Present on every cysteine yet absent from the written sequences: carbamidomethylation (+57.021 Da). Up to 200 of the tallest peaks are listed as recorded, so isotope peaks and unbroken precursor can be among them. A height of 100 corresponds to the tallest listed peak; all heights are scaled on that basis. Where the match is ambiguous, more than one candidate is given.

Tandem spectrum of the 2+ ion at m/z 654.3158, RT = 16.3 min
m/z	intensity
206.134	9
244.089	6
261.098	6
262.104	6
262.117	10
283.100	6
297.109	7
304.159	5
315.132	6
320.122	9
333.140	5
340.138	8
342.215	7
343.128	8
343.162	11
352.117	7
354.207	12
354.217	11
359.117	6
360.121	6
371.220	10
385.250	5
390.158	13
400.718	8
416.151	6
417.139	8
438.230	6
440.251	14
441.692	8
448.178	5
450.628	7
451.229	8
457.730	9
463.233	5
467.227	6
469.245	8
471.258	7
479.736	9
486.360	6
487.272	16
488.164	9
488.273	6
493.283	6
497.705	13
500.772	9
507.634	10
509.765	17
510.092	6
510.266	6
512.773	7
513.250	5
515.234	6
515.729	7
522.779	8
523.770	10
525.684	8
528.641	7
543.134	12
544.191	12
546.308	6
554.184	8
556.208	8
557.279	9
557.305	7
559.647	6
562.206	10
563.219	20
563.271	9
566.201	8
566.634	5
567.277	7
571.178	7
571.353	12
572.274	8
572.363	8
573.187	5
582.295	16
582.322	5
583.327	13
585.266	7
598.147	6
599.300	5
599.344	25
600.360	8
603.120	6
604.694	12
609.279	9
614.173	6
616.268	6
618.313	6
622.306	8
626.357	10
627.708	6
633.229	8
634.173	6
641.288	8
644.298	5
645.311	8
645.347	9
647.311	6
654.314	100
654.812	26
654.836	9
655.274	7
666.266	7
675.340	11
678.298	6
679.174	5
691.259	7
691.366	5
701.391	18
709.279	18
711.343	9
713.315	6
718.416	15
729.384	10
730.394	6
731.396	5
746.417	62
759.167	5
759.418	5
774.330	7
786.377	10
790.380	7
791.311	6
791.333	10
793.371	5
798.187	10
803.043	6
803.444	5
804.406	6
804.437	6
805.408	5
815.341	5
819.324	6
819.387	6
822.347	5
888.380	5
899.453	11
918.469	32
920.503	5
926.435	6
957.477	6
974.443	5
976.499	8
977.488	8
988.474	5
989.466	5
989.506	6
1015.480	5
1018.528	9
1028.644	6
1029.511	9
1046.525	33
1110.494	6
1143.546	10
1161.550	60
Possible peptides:
#1 KKNDIFGDGADQ, probability 90%
Theoretical neutral mass: 1306.6153 Da; Error: +1.3 ppm; Matched intensity: 40%; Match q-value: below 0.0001
Annotation: 654.314 [precursor²⁺], 746.417 [b6], 1161.550 [b11], 1046.525 [b10], 918.469 [b8], 654.812 [precursor²⁺ iso1], 599.344 [b5], 709.279 [y7], 390.158 [y4], 571.353 [a5], 544.191 [y6-H2O], 354.217 [b3-NH3], 343.162 [internal-NDI], 729.384 [b6-NH3], 562.206 [y6], 523.770 [b10²⁺], 1143.546 [b11-H2O], 479.736 [b9-NH3²⁺], 320.122 [internal-FGD], 1018.528 [a10], 1029.511 [b10-NH3], 488.164 [y5-NH3], 451.229 [b8-NH3²⁺], 469.245 [b4-NH3], 572.274 [b11-H2O²⁺], 645.311 [precursor-H2O²⁺], 471.258 [internal-KNDI], 691.259 [y7-H2O], 730.394 [b6-NH3 iso1], 262.104 [y2], 244.089 [y2-H2O], 957.477 [b9-H2O], 315.132 [y3-H2O], 359.117 [internal-DGAD], 803.444 [b7], 822.347 [y8], 731.396 [b6-NH3 iso2], 582.322 [b5-NH3], 333.140 [y3]

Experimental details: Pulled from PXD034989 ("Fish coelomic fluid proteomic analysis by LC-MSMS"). Cleaved with trypsin. Spectrometer: timsTOF Pro.